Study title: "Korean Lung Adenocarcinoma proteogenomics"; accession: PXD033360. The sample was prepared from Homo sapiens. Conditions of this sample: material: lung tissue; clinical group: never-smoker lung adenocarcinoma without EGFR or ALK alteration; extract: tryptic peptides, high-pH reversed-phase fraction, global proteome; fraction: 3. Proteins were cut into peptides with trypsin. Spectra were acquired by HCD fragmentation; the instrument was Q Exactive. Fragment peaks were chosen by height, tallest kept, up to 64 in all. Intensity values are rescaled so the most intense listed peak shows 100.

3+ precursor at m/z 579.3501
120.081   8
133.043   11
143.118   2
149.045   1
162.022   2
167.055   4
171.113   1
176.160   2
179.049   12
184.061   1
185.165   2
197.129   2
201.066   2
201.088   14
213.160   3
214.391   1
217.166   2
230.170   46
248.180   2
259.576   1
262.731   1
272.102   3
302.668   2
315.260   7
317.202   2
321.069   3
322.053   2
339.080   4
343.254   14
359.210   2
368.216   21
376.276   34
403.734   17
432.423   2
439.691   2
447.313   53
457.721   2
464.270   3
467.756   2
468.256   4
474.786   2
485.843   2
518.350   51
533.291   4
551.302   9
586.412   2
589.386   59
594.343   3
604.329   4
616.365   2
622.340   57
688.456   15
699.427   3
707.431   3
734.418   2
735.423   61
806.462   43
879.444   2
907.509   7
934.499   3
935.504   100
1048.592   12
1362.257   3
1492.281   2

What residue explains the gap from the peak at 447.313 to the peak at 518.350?
A residue mass of 71.037, that of alanine (A), matches the observed gap of 71.037.

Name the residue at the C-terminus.
That is lysine (K).

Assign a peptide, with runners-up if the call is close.
- [TMT6plex]-SFSALAELVAAAK[TMT6plex]	high

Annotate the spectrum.
935.504 = b7; 735.423 = b5; 589.386 = y4; 622.340 = b4; 447.313 = y2; 518.350 = y3; 230.170 = whole tag; 806.462 = b6; 376.276 = y1; 688.456 = y5; 201.088 = int. AE; 1048.592 = b8; 551.302 = b3; 120.081 = immonium F; 907.509 = a7; 533.291 = b3-H2O; 604.329 = b4-H2O; 594.343 = a4; 464.270 = b2; 707.431 = a5; 213.160 = int. LV; 143.118 = int. VA-CO; 317.202 = b1; 185.165 = int. LV-CO; 171.113 = int. VA

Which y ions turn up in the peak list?
y1, y2, y3, y4 and y5.

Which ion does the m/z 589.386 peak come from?
m/z 589.386 corresponds to y4, i.e. the last 4 residues (AAAK), charge 1+.

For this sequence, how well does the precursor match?
The calculated m/z comes out at 579.3501, for an error of -0.1 ppm.

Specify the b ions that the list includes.
b1, b2, b3, b4, b5, b6, b7 and b8.